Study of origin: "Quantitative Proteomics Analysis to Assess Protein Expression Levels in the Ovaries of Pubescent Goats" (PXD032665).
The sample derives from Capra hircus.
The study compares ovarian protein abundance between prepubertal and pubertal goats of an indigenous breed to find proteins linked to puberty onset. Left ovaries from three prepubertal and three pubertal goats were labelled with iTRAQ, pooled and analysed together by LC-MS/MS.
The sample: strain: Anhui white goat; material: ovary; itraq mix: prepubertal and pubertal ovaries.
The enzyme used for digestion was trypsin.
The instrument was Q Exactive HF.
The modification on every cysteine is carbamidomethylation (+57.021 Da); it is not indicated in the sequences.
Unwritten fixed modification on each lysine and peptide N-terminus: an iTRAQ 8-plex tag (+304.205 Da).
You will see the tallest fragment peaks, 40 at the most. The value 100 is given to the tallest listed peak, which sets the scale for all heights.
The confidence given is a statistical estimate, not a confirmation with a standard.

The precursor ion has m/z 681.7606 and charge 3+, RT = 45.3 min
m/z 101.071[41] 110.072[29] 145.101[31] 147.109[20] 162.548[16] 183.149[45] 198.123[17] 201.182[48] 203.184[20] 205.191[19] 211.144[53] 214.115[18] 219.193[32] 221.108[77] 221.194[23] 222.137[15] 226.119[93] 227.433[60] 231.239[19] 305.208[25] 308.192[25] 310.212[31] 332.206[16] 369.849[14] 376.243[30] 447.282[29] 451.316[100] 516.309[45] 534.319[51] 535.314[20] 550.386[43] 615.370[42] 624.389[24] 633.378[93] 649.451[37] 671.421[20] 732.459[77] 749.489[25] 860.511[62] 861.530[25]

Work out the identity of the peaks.
| m/z | ion |
|---|---|
| 451.32 | y1+ +K |
| 550.39 | y2+ +V |
| 649.45 | y3+ +V |
| 376.24 | b1+ +A |
| 447.28 | b2+ +A |
| 534.32 | b3+ +S |
| 633.38 | b4+ +V |
| 732.46 | b5+ +V |
| 860.51 | b6+ +Q |
| 516.31 | b3-H2O+ |
| 615.37 | b4-H2O+ |
| 183.15 | internal PL-CO |
| 198.12 | internal QP-CO |
| 211.14 | internal PL |
| 226.12 | internal QP |
| 310.21 | internal PLV |
| 101.07 | immonium Q |
| 305.21 | tag ion |

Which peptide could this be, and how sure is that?
AASVVQPQPLVVVK
Estimated confidence: secure, 99%
Other possibilities: none found